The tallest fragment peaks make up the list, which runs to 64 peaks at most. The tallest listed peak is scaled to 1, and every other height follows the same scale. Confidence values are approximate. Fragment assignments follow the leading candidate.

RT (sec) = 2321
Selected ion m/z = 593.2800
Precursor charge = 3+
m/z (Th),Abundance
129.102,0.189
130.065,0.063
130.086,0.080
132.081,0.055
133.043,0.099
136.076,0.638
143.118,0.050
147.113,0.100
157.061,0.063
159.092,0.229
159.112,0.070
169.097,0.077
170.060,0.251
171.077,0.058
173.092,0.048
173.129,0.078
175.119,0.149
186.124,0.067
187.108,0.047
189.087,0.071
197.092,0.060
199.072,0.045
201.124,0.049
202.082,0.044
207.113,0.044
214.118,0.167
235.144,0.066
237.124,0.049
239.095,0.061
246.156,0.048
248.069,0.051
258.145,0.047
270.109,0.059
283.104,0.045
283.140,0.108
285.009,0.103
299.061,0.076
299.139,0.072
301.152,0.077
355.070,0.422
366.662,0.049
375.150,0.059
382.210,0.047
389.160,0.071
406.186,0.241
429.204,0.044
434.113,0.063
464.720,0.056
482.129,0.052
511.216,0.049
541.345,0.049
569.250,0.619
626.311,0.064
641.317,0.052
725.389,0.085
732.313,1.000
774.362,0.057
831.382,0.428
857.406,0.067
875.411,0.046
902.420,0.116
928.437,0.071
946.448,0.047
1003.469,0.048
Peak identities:
732.31  y5
136.08  Y immonium
569.25  y4
831.38  y6
406.19  y3
214.12  b4-NH3²⁺
175.12  y1
902.42  y7
133.04  C(cam) immonium
173.13  int. SL-CO
389.16  y3-NH3
157.06  b2-H2O
201.12  int. SL
366.66  y5²⁺
173.09  int. TA
246.16  y2
1003.47  y8
Peptide candidates:
- SSLRSEDTAVYYC[+57.0215]AR, almost certain, 99%
PTMs: carbamidomethylation on C13
Elemental formula: C74H116N22O27S
Intensity explained: 51%
Measured neutral mass: 1776.818 Da
Order not shown by the fragments: S1-D7

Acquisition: Source species: Homo sapiens. The sample: material: serum antibodies; extract: desmoglein affinity-purified (bound) fraction; method: LC-MS/MS, Q Exactive Plus. Precursor fragmentation: HCD.